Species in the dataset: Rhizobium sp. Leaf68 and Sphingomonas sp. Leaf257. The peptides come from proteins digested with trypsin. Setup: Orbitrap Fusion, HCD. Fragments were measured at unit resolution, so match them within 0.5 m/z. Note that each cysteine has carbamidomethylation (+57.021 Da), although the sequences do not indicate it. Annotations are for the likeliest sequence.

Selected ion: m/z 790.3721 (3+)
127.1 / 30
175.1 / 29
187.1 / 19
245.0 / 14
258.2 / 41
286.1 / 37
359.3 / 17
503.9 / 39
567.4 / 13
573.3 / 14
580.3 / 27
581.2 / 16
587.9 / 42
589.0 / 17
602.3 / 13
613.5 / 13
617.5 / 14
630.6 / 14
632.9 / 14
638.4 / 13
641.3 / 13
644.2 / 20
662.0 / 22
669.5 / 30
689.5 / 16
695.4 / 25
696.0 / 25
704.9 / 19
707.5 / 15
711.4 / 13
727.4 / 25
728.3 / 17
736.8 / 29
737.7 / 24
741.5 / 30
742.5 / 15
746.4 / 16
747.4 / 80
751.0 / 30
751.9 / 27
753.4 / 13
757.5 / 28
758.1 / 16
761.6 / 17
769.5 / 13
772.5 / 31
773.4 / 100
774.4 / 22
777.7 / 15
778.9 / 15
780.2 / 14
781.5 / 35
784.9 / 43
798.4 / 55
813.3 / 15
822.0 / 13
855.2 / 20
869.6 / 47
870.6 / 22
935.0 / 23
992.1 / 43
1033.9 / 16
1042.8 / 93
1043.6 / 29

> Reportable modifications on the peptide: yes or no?
No reportable modification.

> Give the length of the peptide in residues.
The peptide has 20 residues.

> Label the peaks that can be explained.
175.1 y1 +R, 580.3 y5, 727.4 y6 +F, 798.4 y7 +A, 869.6 y8 +A, 503.9 y9(2+) +H, 587.9 y11(2+) +PA, 669.5 y12(2+) +Y, 704.9 y13(2+) +A, 773.4 y14(2+) +H, 855.2 y15(2+) +Y, 935.0 y16(2+) +C, 992.1 y17(2+) +N, 1042.8 y18(2+) +T, 286.1 b2 +VW, 751.0 b12(2+), 822.0 b14(2+) +AA, 644.2 b5-NH3, 258.2 a2, 359.3 a3, 870.6 y8 13C

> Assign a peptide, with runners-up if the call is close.
VWTNCYHAYPAHAAFGGYKR
Estimated confidence: very high
Next best: none

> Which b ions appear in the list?
b2, b12 and b14.